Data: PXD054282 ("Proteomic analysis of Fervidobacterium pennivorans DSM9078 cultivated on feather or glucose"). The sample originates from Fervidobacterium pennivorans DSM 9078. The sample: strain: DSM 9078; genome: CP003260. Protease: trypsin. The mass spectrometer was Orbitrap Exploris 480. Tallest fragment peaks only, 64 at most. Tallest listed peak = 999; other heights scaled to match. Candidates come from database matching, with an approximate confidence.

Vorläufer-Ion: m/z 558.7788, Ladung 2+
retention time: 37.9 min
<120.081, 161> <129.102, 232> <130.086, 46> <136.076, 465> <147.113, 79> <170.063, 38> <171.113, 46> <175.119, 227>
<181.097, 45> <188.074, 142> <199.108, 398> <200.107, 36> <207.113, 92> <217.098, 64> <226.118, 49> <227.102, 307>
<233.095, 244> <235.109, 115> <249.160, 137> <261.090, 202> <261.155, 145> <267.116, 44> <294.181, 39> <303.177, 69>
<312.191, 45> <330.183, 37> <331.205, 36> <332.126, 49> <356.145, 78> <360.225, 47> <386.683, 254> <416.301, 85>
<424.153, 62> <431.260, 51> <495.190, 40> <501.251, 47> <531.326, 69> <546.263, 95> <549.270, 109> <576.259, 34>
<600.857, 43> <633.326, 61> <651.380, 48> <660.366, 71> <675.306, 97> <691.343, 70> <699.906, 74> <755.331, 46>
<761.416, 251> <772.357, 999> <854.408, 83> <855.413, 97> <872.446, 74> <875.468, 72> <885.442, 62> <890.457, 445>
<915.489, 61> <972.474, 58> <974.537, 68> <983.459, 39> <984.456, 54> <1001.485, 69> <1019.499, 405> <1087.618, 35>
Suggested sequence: PEETEDLKR [0.99]
Modified residues: none
Chemical formula: C46H77N13O19
Error: -2.5 ppm
Bond coverage: 7 of 8
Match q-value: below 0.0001
Source protein: Valine--tRNA ligase (valS, H9UBI1)
Residues: 463-471
Protein's organism: Fervidobacterium pennivorans
Peptide ends: one end was not made by the enzyme
Residues whose order the peaks leave open: L7-K8
Interpreted peaks:
175.119: y1
416.301: y3
531.326: y4
660.366: y5
761.416: y6
890.457: y7
1019.499: y8
227.102: b2
356.145: b3
872.446: y7-H2O
1001.485: y8-H2O
501.251: y8-H2O(2+)
199.108: a2